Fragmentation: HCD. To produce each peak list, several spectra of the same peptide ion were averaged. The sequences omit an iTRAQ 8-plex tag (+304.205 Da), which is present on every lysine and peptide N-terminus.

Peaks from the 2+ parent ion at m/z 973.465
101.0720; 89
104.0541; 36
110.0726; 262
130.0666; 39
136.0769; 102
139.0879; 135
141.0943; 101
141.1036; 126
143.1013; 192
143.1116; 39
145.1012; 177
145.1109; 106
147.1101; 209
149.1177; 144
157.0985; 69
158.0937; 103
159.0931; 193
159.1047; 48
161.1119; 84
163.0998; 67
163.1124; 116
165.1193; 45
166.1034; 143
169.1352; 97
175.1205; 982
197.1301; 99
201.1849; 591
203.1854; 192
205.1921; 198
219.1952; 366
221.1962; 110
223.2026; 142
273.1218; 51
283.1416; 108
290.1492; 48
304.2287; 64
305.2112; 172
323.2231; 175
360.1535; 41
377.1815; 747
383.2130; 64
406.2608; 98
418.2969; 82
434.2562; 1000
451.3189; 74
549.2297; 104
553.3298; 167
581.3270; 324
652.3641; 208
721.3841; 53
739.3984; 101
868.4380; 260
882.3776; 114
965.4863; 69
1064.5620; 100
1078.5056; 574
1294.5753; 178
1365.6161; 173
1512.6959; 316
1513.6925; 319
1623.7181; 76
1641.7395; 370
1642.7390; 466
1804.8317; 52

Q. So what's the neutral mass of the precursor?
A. Subtract 1.00728 from the m/z and multiply the result by 2: 1944.915 Da.

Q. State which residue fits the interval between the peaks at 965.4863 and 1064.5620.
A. The residue matching the gap of 99.0757 is valine (V), residue mass 99.0684.

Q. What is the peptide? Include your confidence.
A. EFASEPVWFGDSDR, 99%

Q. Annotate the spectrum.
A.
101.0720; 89 unknown
104.0541; 36 unknown
110.0726; 262 unknown
130.0666; 39 unknown
136.0769; 102 unknown
139.0879; 135 unknown
141.0943; 101 unknown
141.1036; 126 unknown
143.1013; 192 unknown
143.1116; 39 unknown
145.1012; 177 unknown
145.1109; 106 unknown
147.1101; 209 unknown
149.1177; 144 unknown
157.0985; 69 unknown
158.0937; 103 y1-NH3
159.0931; 193 imm. W
159.1047; 48 unknown
161.1119; 84 unknown
163.0998; 67 unknown
163.1124; 116 unknown
165.1193; 45 unknown
166.1034; 143 unknown
169.1352; 97 int PV-CO
175.1205; 982 y1
197.1301; 99 int PV
201.1849; 591 unknown
203.1854; 192 unknown
205.1921; 198 unknown
219.1952; 366 unknown
221.1962; 110 unknown
223.2026; 142 unknown
273.1218; 51 y2-NH3
283.1416; 108 unknown
290.1492; 48 y2
304.2287; 64 unknown
305.2112; 172 intact tag
323.2231; 175 unknown
360.1535; 41 y3-NH3
377.1815; 747 y3
383.2130; 64 int PVW
406.2608; 98 a1
418.2969; 82 unknown
434.2562; 1000 b1
451.3189; 74 unknown
549.2297; 104 y5
553.3298; 167 a2
581.3270; 324 b2
652.3641; 208 b3
721.3841; 53 b4-H2O
739.3984; 101 b4
868.4380; 260 b5
882.3776; 114 y7
965.4863; 69 b6
1064.5620; 100 b7
1078.5056; 574 y9
1294.5753; 178 y11
1365.6161; 173 y12
1512.6959; 316 y13
1513.6925; 319 y13 isotope
1623.7181; 76 unknown
1641.7395; 370 unknown
1642.7390; 466 unknown
1804.8317; 52 unknown